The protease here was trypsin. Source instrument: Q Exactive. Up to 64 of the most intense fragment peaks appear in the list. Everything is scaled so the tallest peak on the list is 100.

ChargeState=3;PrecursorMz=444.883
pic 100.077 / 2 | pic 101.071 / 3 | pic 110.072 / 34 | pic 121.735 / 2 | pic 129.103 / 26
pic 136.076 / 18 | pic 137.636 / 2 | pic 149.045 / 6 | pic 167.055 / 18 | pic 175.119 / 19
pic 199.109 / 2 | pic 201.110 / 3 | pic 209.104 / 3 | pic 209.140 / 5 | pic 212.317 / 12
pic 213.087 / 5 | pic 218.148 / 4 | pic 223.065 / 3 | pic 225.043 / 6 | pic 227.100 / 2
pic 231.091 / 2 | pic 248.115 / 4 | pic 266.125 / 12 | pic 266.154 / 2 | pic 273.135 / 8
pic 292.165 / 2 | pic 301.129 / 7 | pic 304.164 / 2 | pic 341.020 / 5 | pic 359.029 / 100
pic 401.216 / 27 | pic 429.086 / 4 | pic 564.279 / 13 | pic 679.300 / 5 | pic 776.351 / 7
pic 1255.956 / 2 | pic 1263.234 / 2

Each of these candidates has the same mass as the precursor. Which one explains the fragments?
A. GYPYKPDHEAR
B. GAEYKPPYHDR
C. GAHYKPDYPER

Answer: C
Matched b and y ion counts: 1 for A, 1 for B and 8 for C.

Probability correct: 99%
Matched peaks: imm H = 110.072; y3 = 401.216; y1 = 175.119; imm Y = 136.076; y4 = 564.279; b3 = 266.125; y6 = 776.351; y5 = 679.300; b3-H2O = 248.115; a2 = 101.071; y3²⁺ = 201.110; y2 = 304.164